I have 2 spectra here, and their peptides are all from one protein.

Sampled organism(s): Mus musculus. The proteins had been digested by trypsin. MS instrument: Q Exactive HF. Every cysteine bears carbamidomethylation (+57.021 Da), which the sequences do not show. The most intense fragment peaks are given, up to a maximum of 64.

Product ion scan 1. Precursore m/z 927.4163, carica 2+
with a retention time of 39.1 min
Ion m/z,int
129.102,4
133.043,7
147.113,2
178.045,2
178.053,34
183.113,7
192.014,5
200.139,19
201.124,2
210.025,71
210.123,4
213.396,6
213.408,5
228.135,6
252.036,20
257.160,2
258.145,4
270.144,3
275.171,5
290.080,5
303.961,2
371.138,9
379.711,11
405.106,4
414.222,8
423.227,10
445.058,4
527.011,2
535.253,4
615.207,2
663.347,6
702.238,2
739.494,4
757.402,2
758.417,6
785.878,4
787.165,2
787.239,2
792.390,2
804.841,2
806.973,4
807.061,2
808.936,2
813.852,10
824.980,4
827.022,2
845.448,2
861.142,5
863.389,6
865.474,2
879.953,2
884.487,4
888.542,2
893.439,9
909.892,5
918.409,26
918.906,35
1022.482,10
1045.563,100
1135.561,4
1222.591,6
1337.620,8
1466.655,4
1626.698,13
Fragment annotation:
147.11	y1+
275.17	y2+
535.25	y4+
663.35	y5+
792.39	y6+
893.44	y7+
1022.48	y8+
1135.56	y9+
1222.59	y10+
1337.62	y11+
1466.66	y12+
1626.70	y13+
813.85	y13++
863.39	y14++
228.14	b2+
129.10	y1-H2O+
257.16	y2-H2O+
258.15	y2-NH3+
804.84	y13-H2O++
210.12	b2-H2O+
371.14	b3-NH3+
615.21	b5-NH3+
702.24	b6-NH3+
200.14	a2+
918.41	p-H2O++
918.91	p-NH3++
405.11	int CED
133.04	immonium C(cam)
First choice: QVCEDSLETEKMEQK
Probability correct: 99%
Could also be: -

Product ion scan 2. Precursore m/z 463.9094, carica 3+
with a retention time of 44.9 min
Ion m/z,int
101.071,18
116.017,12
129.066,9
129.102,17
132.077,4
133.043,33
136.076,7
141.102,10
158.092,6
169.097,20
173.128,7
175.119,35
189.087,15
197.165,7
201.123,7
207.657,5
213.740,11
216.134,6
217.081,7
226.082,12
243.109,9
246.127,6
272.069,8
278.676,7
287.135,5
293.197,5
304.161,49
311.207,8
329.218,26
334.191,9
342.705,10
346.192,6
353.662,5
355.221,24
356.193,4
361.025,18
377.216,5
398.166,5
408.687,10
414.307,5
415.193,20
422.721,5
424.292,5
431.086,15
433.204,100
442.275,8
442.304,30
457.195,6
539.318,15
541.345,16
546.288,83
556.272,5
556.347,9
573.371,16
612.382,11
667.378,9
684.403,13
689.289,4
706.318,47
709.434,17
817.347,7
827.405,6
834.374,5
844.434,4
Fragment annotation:
175.12	y1+
304.16	y2+
433.20	y3+
546.29	y4+
706.32	y5+
353.66	y5++
834.37	y6+
216.13	b2+
329.22	b3+
442.30	b4+
556.35	b5+
278.68	b5++
684.40	b6+
342.71	b6++
844.43	b7+
422.72	b7++
158.09	y1-NH3+
287.14	y2-NH3+
415.19	y3-H2O+
689.29	y5-NH3+
817.35	y6-NH3+
408.69	y6-H2O++
311.21	b3-H2O+
424.29	b4-H2O+
539.32	b5-NH3+
667.38	b6-NH3+
334.19	b6-NH3++
827.41	b7-NH3+
414.31	a4+
173.13	int SL-CO
201.12	int SL
243.11	int NQ
356.19	int LNQ
101.07	immonium Q
133.04	immonium C(cam)
First choice: KSLLNQCIEER
Probability correct: 99%
Could also be: -

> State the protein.
Target of EGR1 protein 1 (Toe1, Q9D2E2).

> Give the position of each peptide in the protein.
KSLLNQCIEER (74-84), QVCEDSLETEKMEQK (370-384).

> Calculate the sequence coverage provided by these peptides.
In residues: 26 of 511, or 5%.